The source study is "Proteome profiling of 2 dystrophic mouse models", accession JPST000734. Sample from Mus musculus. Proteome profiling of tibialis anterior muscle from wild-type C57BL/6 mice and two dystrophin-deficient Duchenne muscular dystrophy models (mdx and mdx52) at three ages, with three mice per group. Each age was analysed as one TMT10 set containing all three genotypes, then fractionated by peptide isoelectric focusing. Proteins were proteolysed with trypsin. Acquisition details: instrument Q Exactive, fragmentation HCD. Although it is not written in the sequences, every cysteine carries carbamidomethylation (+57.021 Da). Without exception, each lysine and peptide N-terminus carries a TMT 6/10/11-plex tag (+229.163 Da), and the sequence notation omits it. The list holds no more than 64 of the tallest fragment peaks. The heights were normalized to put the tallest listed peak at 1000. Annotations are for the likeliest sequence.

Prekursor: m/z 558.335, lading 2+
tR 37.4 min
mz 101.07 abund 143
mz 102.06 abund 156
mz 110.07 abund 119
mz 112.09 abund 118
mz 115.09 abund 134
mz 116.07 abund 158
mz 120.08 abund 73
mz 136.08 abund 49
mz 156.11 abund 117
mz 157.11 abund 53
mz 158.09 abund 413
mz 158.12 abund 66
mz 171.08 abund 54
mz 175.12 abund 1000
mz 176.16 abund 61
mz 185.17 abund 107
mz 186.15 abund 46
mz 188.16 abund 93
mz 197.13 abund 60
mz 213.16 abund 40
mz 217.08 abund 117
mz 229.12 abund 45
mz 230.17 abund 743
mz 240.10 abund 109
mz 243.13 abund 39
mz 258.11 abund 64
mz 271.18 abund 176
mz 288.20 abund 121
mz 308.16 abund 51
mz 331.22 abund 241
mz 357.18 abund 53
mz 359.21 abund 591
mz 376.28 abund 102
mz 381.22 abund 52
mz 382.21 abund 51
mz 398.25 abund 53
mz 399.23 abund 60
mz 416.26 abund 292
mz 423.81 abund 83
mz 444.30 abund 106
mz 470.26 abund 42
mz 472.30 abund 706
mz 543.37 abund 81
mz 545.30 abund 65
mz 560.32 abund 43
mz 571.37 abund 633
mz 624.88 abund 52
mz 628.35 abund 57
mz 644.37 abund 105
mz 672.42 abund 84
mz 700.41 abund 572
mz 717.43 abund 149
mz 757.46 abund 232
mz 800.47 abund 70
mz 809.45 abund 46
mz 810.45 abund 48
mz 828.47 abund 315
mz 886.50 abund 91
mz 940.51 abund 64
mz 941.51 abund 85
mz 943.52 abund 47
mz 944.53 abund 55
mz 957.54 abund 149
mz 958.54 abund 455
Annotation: 175.12 [y1 +R]; 288.20 [y2 +L]; 416.26 [y3 +Q]; 545.30 [y4 +E]; 644.37 [y5 +V]; 757.46 [y6 +L]; 359.21 [b1 +E]; 472.30 [b2 +L]; 571.37 [b3 +V]; 700.41 [b4 +E]; 828.47 [b5 +Q]; 157.11 [y1-H2O]; 158.09 [y1-NH3]; 271.18 [y2-NH3]; 398.25 [y3-H2O]; 399.23 [y3-NH3]; 810.45 [b5-H2O]; 331.22 [a1]; 444.30 [a2]; 543.37 [a3]; 672.42 [a4]; 800.47 [a5]; 185.17 [internal LV-CO]; 213.16 [internal LV]; 229.12 [internal VE]; 240.10 [internal EQ-H2O]; 258.11 [internal EQ]; 357.18 [internal VEQ]; 470.26 [internal LVEQ]; 101.07 [immonium Q]; 102.06 [immonium E]; 112.09 [immonium R-NH3]; 230.17 [intact tag]
Ranked matches: {"ELVEQLR": "99%"}
Formula: C46[13C]4H87N12[15N]O15 | Theoretical neutral mass: 1114.6549 Da | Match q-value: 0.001 | Protein match: Leucine-rich repeat and calponin homology domain-containing protein 1 (Lrch1, P62046) | Residues: 594-600